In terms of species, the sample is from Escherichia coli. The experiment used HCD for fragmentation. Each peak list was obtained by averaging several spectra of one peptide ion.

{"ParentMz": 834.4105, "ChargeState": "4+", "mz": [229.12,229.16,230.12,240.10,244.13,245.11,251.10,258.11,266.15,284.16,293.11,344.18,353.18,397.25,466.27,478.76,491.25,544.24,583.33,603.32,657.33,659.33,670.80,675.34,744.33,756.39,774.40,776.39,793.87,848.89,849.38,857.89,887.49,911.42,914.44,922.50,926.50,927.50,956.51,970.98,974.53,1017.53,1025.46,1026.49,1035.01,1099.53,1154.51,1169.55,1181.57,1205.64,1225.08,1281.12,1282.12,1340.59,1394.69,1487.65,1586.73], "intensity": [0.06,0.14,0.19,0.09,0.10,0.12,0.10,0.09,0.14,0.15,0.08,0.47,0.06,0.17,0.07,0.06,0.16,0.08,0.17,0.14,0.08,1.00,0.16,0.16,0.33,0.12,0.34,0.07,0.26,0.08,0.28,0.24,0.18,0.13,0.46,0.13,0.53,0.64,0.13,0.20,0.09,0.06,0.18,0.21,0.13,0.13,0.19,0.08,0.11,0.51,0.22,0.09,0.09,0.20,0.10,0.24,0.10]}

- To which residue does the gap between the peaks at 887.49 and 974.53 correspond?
  It works out to 87.04, which fits serine (S) (residue mass 87.03).

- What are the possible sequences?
  IVYDPSVISYEQLLQVFWENHDPAQGMR
How sure: near certain, 99%

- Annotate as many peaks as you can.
  659.33 y6; 911.42 y8; 1025.46 y9; 1154.51 y10; 1340.59 y11; 670.80 y11++; 1487.65 y12; 744.33 y12++; 1586.73 y13; 793.87 y13++; 857.89 y14++; 914.44 y15++; 970.98 y16++; 1035.01 y17++; 1099.53 y18++; 491.25 b4; 675.34 b6; 887.49 b8; 974.53 b9; 1394.69 b12; 848.89 y14-H2O++; 849.38 y14-NH3++; 657.33 b6-H2O; 756.39 b7-H2O; 956.51 b9-H2O; 230.12 EQ-CO internal; 240.10 EQ-H2O internal; 251.10 SY internal; 258.11 EQ internal; 266.15 PSV-H2O internal; 284.16 PSV internal; 293.11 YE internal; 397.25 PSVI internal

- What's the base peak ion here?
  m/z 659.33 is due to y6, that is, the last 6 residues (PAQGMR), charge 1+.

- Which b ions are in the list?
  b4, b6, b8, b9 and b12.

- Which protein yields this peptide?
  Peptide methionine sulfoxide reductase MsrA (msrA, P0A744), residues 99 to 126.